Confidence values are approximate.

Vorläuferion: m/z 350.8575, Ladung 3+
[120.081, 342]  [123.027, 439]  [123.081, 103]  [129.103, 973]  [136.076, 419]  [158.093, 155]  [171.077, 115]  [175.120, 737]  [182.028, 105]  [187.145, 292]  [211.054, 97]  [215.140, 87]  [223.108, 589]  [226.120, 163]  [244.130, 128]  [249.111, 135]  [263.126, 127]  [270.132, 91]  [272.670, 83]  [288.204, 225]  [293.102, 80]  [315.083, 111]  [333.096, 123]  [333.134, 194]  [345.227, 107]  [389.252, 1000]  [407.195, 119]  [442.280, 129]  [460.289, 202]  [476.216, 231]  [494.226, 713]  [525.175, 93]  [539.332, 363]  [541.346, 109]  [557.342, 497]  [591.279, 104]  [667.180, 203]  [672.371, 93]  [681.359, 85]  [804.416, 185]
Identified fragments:
mz,ion
175.120,y1
288.204,y2
389.252,y3
460.289,y4
557.342,y5
672.371,y6
494.226,b4
591.279,b5
158.093,y1-NH3
442.280,y4-H2O
539.332,y5-H2O
476.216,b4-H2O
223.108,a2
187.145,internal TL-CO
215.140,internal TL
244.130,internal KD
407.195,internal YKD
136.076,imm Y
Possible sequences:
1) SYKDPATLR: 99%
Chemical formula: C46H75N13O15
Theoretical neutral mass: 1049.5506 Da
Precursor mass error: +0.1 ppm
Bond coverage: 6 of 8
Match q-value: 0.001
Order taken from the database: S1-K3

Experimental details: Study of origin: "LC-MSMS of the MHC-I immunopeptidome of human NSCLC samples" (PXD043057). In terms of species, the sample is from Homo sapiens. Experimental condition: material: lung tumor tissue; clinical group: non-small cell lung carcinoma; extract: MHC class I immunoprecipitation (W6/32), eluted peptides. Sample preparation did not include digestion with a protease. Analysis was carried out on orbitrap.